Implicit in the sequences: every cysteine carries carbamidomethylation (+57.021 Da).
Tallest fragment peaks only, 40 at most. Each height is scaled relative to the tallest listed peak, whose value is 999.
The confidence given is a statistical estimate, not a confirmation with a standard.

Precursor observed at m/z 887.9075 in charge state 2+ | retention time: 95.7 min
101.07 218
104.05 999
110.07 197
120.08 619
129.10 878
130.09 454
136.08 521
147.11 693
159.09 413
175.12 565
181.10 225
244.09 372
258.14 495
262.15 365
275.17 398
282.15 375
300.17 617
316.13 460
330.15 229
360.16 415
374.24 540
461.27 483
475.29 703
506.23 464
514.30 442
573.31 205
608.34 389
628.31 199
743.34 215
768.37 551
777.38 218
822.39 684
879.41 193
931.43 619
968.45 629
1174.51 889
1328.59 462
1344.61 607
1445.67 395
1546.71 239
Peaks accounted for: 101.07: imm(Q), 104.05: imm(M), 120.08: imm(F), 129.10: y1-H2O, 130.09: y1-NH3, 136.08: imm(Y), 147.11: y1, 244.09: int NE, 258.14: y2-NH3, 275.17: y2, 330.15: b3, 374.24: y3, 461.27: y4, 608.34: y5, 768.37: y6, 822.39: y14^2+, 931.43: y7, 1174.51: y9, 1344.61: y11, 1445.67: y12, 1546.71: y13
First choice: MPTTGINEYCFSVQK
Conf.: near certain
PTMs: only the fixed ones; Monoisotopic mass: 1773.8066 Da; Share of listed intensity explained: 60%; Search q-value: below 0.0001; Organism: Homo sapiens; Stretches of unproven order: G5-I6, N7-E8

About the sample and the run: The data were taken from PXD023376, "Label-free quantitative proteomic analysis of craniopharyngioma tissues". Sampled organism(s): Homo sapiens. Experimental condition: material: tumor tissue; clinical group: papillary craniopharyngioma. Digest: trypsin. The instrument was Q Exactive Plus, and the fragmentation method was HCD.